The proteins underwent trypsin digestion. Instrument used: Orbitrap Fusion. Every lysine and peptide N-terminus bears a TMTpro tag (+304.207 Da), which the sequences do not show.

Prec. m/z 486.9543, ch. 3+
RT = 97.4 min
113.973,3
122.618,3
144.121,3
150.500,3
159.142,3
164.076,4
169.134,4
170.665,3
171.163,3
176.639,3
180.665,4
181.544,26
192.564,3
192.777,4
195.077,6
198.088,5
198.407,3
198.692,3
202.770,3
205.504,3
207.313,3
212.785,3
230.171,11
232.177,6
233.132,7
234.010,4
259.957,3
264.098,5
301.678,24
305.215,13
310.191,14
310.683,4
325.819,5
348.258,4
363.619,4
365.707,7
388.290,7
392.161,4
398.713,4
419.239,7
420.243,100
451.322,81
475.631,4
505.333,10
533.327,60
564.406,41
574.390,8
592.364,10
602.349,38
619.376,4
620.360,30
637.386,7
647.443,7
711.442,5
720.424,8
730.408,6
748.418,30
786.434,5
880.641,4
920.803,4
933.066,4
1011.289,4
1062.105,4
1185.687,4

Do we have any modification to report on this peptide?
Yes. Mods: oxidation on M5.

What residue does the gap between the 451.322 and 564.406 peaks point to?
The observed gap, 113.084, agrees with the residue mass of leucine or isoleucine (L/I), 113.084.

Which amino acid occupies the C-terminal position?
Residue: lysine (K).

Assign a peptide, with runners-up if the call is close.
DLSQM(ox)LK - fairly confident, 90% / DLSQM(ox)IK - doubtful, 10%

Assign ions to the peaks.
305.22 [cleaved tag], 420.24 [b1], 451.32 [y1], 505.33 [a2], 533.33 [b2], 564.41 [y2], 592.36 [a3], 602.35 [b3-H2O], 620.36 [b3], 647.44 [y3-CH4SO], 711.44 [y3], 720.42 [a4], 730.41 [b4-H2O], 748.42 [b4]